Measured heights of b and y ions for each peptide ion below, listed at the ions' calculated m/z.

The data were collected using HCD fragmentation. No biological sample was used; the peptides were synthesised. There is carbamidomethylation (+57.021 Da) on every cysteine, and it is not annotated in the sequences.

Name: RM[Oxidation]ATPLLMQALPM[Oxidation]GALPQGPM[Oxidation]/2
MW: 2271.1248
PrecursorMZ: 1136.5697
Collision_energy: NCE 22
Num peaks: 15
263.106 143 y2
304.144 42 b2
320.127 135 y3
476.229 91 b4
545.239 999 y5
658.323 79 y6
670.365 36 b12 2+
864.454 81 b16 2+
977.010 52 b18 2+
1005.520 89 b19 2+
1030.470 471 y10
1129.586 72 b10
1242.670 441 b11
1614.816 46 b15
1727.901 311 b16

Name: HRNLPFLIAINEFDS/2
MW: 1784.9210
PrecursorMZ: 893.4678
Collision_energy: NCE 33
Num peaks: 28
106.050 9 y1
221.077 64 y2
294.167 66 b2
368.145 76 y3
408.210 69 b3
439.753 634 b7 2+
496.295 752 b8 2+
497.188 26 y4
521.294 242 b4
531.814 999 b9 2+
588.356 116 b10 2+
611.231 37 y5
618.347 25 b5
645.378 151 b11 2+
709.899 221 b12 2+
724.315 14 y6
765.415 152 b6
783.433 21 b13 2+
795.352 12 y7
840.946 50 b14 2+
878.500 379 b7
991.584 495 b8
1062.621 419 b9
1175.705 261 b10
1265.641 16 y11
1289.748 82 b11
1418.790 79 b12
1648.869 10 y14

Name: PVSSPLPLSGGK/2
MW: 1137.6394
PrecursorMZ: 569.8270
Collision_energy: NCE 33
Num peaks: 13
147.113 410 y1
197.128 655 b2
204.134 90 y2
261.156 141 y3
284.160 229 b3
348.188 156 y4
371.193 110 b4
558.325 776 y6
671.409 73 y7
768.461 589 y8
855.493 187 y9
942.525 999 y10
1041.594 174 y11

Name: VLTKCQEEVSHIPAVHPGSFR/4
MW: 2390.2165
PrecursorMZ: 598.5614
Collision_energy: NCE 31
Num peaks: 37
175.119 82 y1
213.160 216 b2
282.150 492 y5 2+
314.207 29 b3
350.680 99 y6 2+
400.214 71 y7 2+
406.556 36 y11 3+
409.219 20 y3
435.567 22 y12 3+
466.241 143 y4
468.590 20 y13 3+
484.259 635 y9 2+
494.742 18 b8 2+
511.604 30 y14 3+
540.801 112 y10 2+
554.618 19 y15 3+
563.294 999 y5
602.333 30 b5
609.331 24 y11 2+
610.317 79 b16 3+
650.648 91 y17 3+
652.847 88 y12 2+
656.322 158 b11 2+
693.346 70 y18 3+
700.353 133 y6
712.864 152 b12 2+
727.029 151 y19 3+
761.390 29 b13 2+
796.909 156 b14 2+
799.421 122 y7
831.423 63 y15 2+
846.443 148 b15 2+
914.972 66 b16 2+
967.511 509 y9
975.468 30 y17 2+
988.477 71 b8
1174.577 26 b10

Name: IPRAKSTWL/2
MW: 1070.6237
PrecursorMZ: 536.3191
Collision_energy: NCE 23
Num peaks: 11
132.102 34 y1
318.181 159 y2
367.245 26 b3
431.251 19 y7 2+
470.772 999 b8 2+
479.777 463 y8 2+
566.377 98 b5
653.409 45 b6
754.457 160 b7
940.536 28 b8
958.547 31 y8

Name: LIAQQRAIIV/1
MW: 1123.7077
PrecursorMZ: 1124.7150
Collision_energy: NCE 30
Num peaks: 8
227.175 153 b2
426.271 176 b4
554.330 151 b5
571.393 156 y5
710.431 678 b6
781.468 329 b7
894.552 383 b8
1007.636 999 b9

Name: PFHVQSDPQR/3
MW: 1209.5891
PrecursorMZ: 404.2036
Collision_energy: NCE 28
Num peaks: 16
175.119 148 y1
200.619 207 y3 2+
303.178 61 y2
305.161 219 b5 2+
348.677 28 b6 2+
365.678 32 y6 2+
382.187 270 b3
400.230 999 y3
406.190 152 b7 2+
481.256 118 b4
515.257 60 y4
557.275 136 y9 2+
602.289 231 y5
730.348 82 y6
811.373 34 b7
829.416 34 y7

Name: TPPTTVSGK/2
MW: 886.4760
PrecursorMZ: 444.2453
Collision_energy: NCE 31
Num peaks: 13
147.113 31 y1
199.108 217 b2
204.134 39 y2
291.166 106 y3
296.160 12 b3
345.195 174 y7 2+
390.235 78 y4
393.721 643 y8 2+
397.208 8 b4
491.282 91 y5
592.330 125 y6
689.383 999 y7
786.436 55 y8

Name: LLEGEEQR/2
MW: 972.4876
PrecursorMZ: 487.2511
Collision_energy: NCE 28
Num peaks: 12
175.119 40 y1
227.175 380 b2
303.178 60 y2
356.218 44 b3
374.167 26 y6 2+
430.709 85 y7 2+
432.220 59 y3
542.282 8 b5
561.263 40 y4
618.284 371 y5
747.327 999 y6
860.411 131 y7

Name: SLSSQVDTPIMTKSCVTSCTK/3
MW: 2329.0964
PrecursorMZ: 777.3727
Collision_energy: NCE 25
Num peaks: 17
147.113 19 y1
201.123 441 b2
288.155 146 b3
503.246 74 b5
586.276 56 y10 2+
602.314 88 b6
651.796 59 y11 2+
756.865 358 y13 2+
807.388 341 y14 2+
864.902 910 y15 2+
914.436 811 y16 2+
915.442 348 b9
942.402 79 y8
978.465 282 y17 2+
1021.981 372 y18 2+
1065.497 999 y19 2+
1512.722 26 y13

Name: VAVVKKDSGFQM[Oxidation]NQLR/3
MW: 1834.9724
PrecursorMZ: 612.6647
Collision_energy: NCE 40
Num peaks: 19
171.113 999 b2
175.119 428 y1
270.181 306 b3
288.203 195 y2
369.250 25 b4
416.262 152 y3
530.305 447 y4
670.325 97 y11 2+
677.340 205 y5
734.372 109 y12 2+
740.466 14 b7
783.906 38 y13 2+
805.398 89 y6
884.520 14 b9
952.467 20 y7
1009.488 29 y8
1096.520 58 y9
1211.547 90 y10
1339.642 32 y11

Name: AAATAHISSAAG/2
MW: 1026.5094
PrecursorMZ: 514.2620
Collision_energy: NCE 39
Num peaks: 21
143.081 999 b2
147.076 952 y2
214.119 138 b3
218.114 37 y3
262.135 8 b6 2+
305.146 8 y4
315.166 74 b4
318.677 9 b7 2+
362.193 11 b8 2+
386.203 71 b5
405.709 22 b9 2+
441.227 12 b10 2+
505.262 78 y6
523.262 679 b6
636.346 472 b7
642.321 52 y7
723.378 183 b8
810.410 356 b9
814.405 21 y9
881.448 154 b10
885.442 41 y10